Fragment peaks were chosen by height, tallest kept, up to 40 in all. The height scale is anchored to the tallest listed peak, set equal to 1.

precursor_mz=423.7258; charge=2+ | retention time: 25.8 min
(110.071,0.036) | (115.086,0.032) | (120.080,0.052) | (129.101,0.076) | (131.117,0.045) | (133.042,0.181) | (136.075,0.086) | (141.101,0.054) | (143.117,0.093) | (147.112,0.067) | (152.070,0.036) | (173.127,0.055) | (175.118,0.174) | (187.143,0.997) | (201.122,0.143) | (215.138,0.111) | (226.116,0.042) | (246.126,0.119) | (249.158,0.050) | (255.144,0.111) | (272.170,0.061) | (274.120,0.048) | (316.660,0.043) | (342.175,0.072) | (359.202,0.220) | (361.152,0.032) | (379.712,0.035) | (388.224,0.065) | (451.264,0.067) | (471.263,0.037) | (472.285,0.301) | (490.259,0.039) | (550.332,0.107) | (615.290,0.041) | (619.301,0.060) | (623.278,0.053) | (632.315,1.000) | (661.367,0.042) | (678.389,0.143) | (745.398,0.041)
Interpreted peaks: 175.118 y1 +R; 272.170 y2 +P; 359.202 y3 +S; 472.285 y4 +I; 632.315 y5 +C(cam); 316.660 y5 2+; 745.398 y6 +L; 215.138 b2 +TL; 255.144 y2-NH3; 342.175 y3-NH3; 615.290 y5-NH3; 187.143 a2; 173.127 int(IS-CO); 201.122 int(IS); 246.126 int(LC(cam)-CO); 274.120 int(LC(cam)); 361.152 int(C(cam)IS); 133.042 immonium C(cam)
Call: TLC(cam)ISPR - very high
Mods: carbamidomethylation on C3
Elemental formula: C35H63N11O11S
Error: -6.9 ppm
Matched intensity: 74%
Backbone bonds with an ion: 6 of 6
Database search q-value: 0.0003
Source protein: Exosome complex component RRP42 (EXOSC7, Q15024)
Residues: 123-129

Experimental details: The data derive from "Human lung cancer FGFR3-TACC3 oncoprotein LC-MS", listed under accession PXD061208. The biological material was derived from Homo sapiens. Sample conditions: strain: A549; material: cell lysate immunoprecipitate; extract: anti-FLAG immunoprecipitation. The peptides come from proteins digested with trypsin. Instrument: Orbitrap Exploris 480, HCD.